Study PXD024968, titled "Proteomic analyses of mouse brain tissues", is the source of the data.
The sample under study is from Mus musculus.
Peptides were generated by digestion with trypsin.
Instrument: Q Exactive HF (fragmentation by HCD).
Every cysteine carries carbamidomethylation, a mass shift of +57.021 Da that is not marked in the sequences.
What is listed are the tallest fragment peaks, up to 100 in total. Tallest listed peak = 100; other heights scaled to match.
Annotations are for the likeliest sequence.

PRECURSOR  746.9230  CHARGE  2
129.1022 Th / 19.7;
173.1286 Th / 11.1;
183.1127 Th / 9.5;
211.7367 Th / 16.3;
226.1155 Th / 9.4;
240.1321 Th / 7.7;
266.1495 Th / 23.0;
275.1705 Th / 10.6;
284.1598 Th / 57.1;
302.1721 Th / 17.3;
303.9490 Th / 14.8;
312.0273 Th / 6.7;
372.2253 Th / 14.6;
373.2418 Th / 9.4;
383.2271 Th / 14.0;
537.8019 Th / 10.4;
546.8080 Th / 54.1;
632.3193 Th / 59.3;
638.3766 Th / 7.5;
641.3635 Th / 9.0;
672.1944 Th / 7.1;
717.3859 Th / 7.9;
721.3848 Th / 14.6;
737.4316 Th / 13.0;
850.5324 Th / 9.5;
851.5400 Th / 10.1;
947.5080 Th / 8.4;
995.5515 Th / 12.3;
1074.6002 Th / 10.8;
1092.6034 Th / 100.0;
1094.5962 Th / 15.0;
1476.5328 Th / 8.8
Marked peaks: 275.17 y2+, 372.23 y3+, 641.36 y6+, 995.55 y9+, 1092.60 y10+, 546.81 y10++, 302.17 b3+, 129.10 y1-H2O+, 1074.60 y10-H2O+, 537.80 y10-H2O++, 183.11 b2-H2O+, 284.16 b3-H2O+, 383.23 b4-H2O+, 173.13 a2+
Call: VTTVPPEKPATPQK
Certainty: probable, 90%
PTMs: none | Precursor error: +1.2 ppm | Share of listed intensity explained: 59% | Bond coverage: 6 of 13 | Protein: Nascent polypeptide-associated complex subunit alpha, muscle-specific form (Naca, P70670) | Measured neutral mass: 1491.831 Da | Order not fixed by the main ion series: V1-T3, P6-K8, P9-T11, Q13-K14